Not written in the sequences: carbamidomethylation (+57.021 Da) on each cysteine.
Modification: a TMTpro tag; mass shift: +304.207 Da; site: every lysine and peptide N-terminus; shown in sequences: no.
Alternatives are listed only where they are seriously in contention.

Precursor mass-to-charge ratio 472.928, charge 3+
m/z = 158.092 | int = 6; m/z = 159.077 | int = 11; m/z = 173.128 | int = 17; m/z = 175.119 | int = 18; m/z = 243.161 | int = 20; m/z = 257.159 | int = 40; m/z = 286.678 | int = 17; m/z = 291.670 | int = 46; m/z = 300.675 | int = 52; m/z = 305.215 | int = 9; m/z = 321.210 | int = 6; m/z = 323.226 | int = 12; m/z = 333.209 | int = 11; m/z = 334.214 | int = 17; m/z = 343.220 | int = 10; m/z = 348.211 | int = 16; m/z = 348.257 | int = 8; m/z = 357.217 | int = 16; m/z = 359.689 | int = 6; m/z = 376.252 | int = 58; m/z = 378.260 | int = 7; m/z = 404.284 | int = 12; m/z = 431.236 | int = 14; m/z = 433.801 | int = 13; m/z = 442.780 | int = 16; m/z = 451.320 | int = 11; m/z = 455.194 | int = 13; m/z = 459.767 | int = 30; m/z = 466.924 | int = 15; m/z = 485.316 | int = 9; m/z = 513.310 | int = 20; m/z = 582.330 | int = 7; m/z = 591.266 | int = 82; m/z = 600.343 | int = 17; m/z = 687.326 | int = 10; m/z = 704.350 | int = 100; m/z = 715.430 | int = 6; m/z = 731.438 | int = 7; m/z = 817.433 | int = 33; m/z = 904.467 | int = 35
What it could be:
#1 AHSLLCQQR (confident)
Share of listed intensity explained: 72%; Backbone bonds with an ion: 7 of 8; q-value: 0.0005; Protein's organism: Mus musculus; Observed mass: 1415.762 Da
Fragment matches: 175.119 (y1), 431.236 (y3), 591.266 (y4), 704.350 (y5), 817.433 (y6), 904.467 (y7), 376.252 (b1), 513.310 (b2), 257.159 (b2 2+), 600.343 (b3), 300.675 (b3 2+), 357.217 (b4 2+), 158.092 (y1-NH3), 687.326 (y5-NH3), 582.330 (b3-H2O), 291.670 (b3-H2O 2+), 348.211 (b4-H2O 2+), 348.257 (a1), 485.316 (a2), 466.924 (parent-H2O 3+), 305.215 (tag ion)

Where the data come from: Material from Mus musculus was analysed. Recorded for this sample: extract: streptavidin-enriched biotinylated proteins; fraction: fraction 9. Digestion was done with trypsin. How were the ions fragmented? By HCD.